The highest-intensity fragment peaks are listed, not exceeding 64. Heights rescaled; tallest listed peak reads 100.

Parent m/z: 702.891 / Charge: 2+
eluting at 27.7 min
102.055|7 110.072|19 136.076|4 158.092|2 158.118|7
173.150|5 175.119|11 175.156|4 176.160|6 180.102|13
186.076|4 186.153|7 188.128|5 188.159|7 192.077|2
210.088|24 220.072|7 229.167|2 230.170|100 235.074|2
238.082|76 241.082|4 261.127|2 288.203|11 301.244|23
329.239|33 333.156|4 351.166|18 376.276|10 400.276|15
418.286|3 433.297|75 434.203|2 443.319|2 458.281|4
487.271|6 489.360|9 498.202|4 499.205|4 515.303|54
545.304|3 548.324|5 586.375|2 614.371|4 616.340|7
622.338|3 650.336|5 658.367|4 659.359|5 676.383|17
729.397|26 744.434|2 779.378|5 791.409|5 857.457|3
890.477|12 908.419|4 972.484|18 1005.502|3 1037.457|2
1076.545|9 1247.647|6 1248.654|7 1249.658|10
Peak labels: 230.170 is intact tag | 301.244 is a1 | 329.239 is b1 | 376.276 is y1 | 400.276 is b2 | 433.297 is y2 | 515.303 is b3 | 548.324 is y3 | 586.375 is a4 | 614.371 is b4 | 658.367 is y4-H2O | 659.359 is y4-NH3 | 676.383 is y4 | 729.397 is b5 | 791.409 is y5 | 857.457 is b6 | 890.477 is y6 | 972.484 is b7 | 1005.502 is y7 | 1076.545 is y8
Best candidate: [TMT6plex]-VADVDQDGK[TMT6plex]
Confidence: near certain, 99%
Modifications: a TMT 6/10/11-plex tag on the N-terminus and a TMT 6/10/11-plex tag on K9
Backbone bonds with an ion: 8 of 8
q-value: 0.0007
Protein match: Calmodulin-4 (Calm4, Q9JM83)
Location: 127-135
Organism: Mus musculus
Residues the ladder does not order: none

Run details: The material is from Mus musculus. Conditions of this sample: strain: C57BL/6 background; material: tibialis anterior muscle; health: mixed: healthy and Duchenne muscular dystrophy models; time: 80 weeks of age; multiplexed genotypes: wild type, mdx, mdx52 (3 mice each); fraction: IEF fraction 14. The digestion used trypsin. Instrument used: Q Exactive. Fragmentation used: HCD.